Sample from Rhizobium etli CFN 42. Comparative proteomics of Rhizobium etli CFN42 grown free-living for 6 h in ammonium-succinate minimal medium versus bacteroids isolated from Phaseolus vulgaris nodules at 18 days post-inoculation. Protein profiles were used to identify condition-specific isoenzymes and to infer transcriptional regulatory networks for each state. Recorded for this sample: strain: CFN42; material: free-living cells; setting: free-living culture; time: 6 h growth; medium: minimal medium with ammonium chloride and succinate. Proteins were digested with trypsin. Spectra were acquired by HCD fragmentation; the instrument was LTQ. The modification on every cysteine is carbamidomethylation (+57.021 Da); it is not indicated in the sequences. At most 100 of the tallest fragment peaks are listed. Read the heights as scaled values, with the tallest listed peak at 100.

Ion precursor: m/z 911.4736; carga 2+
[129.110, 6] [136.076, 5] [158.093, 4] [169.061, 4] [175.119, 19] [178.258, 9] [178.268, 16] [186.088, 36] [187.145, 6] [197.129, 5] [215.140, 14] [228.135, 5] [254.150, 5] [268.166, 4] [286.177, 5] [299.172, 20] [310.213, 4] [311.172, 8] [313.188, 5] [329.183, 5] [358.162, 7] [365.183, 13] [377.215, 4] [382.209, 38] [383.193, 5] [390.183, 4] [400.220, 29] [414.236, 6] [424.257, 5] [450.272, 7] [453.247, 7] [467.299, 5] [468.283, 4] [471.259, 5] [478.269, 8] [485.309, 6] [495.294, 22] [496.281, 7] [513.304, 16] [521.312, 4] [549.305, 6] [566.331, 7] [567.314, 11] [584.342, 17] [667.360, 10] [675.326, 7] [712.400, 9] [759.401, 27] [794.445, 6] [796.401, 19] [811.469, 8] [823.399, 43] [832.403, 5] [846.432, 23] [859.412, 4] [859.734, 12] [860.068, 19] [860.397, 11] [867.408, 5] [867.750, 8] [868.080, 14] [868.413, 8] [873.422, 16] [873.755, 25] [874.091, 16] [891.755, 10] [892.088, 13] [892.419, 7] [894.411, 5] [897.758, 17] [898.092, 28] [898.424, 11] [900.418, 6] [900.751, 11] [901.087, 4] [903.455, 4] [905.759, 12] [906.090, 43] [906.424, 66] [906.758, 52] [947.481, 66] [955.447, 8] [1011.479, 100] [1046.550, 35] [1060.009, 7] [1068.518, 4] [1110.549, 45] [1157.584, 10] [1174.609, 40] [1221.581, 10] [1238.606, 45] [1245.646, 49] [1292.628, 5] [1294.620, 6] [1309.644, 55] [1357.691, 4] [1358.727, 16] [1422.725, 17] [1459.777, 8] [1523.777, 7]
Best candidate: ANITLAQVTSPTTM[+15.9949]TTR [0.99]
Chemical formula: C75H132N22O28S; Monoisotopic mass: 1820.9302 Da; Precursor error: +1.3 ppm; Bond coverage: 10 of 16; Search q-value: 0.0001; Protein: Diaminopimelate epimerase (dapF, Q2K386); Taxon: Rhizobium etli; Order not fixed by the main ion series: A1-N2, T9-S10, P11-M14
Peaks accounted for: 158.093: a2+ | 169.061: b2-NH3+ | 175.119: y1+ | 186.088: b2+ | 268.166: int. TLA-H2O | 286.177: int. TLA | 299.172: b3+ | 311.172: int. NIT-H2O | 313.188: int. LAQ | 329.183: int. NIT | 377.215: y3+ | 382.209: b4-H2O+ | 383.193: b4-NH3+ | 400.220: b4+ | 414.236: int. TLAQ | 485.309: a5+ | 495.294: b5-H2O+ | 496.281: b5-NH3+ | 513.304: b5+ | 566.331: b6-H2O+ | 567.314: b6-NH3+ | 584.342: b6+ | 712.400: b7+ | 759.401: y7-CH4SO+ | 794.445: b8-NH3+ | 811.469: b8+ | 823.399: y7+ | 846.432: y8-CH4SO+ | 892.419: y8-H2O+ | 947.481: y9-CH4SO+ | 1011.479: y9+ | 1046.550: y10-CH4SO+ | 1110.549: y10+ | 1174.609: y11-CH4SO+ | 1221.581: y11-NH3+ | 1238.606: y11+ | 1245.646: y12-CH4SO+ | 1292.628: y12-NH3+ | 1309.644: y12+ | 1358.727: y13-CH4SO+ | 1422.725: y13+ | 1459.777: y14-CH4SO+ | 1523.777: y14+